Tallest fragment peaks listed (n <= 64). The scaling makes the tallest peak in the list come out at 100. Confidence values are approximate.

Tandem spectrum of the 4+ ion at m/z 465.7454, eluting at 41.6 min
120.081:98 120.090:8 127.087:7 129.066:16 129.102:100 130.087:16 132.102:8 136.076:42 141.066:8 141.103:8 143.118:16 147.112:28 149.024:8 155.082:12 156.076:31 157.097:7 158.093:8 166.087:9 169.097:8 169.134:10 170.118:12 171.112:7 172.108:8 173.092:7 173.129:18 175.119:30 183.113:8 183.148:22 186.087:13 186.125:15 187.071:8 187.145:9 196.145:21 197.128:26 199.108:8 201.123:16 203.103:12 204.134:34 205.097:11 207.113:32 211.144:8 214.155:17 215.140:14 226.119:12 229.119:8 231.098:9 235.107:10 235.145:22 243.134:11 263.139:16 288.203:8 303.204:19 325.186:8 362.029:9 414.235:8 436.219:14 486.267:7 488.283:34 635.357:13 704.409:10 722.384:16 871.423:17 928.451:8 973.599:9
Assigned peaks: [(147.112, "y1"), (204.134, "y2"), (303.204, "y3"), (488.283, "y5"), (635.357, "y6"), (722.384, "y7"), (871.423, "b7"), (436.219, "b7^2"), (129.102, "y1-H2O"), (130.087, "y1-NH3"), (186.125, "y2-H2O"), (414.235, "y4-NH3"), (486.267, "y10-H2O^2"), (226.119, "b2-H2O"), (325.186, "b3-H2O"), (120.081, "imm(F)")]
Potential peptides:
1. DKVREENPGISFGQVGK (confidence 0.90)
Elemental formula: C80H130N24O27
Precursor mass error: -0.7 ppm
Precursor neutral mass: 1858.952 Da
Residues the ladder does not order: D1-N7, P8-I10, G13-Q14

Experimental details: Conditions of this sample: material: conidial surface peptides (trypsin shaving); medium: potato dextrose agar. Proteins were digested with trypsin. Tandem mass spectra were obtained on Q Exactive HF.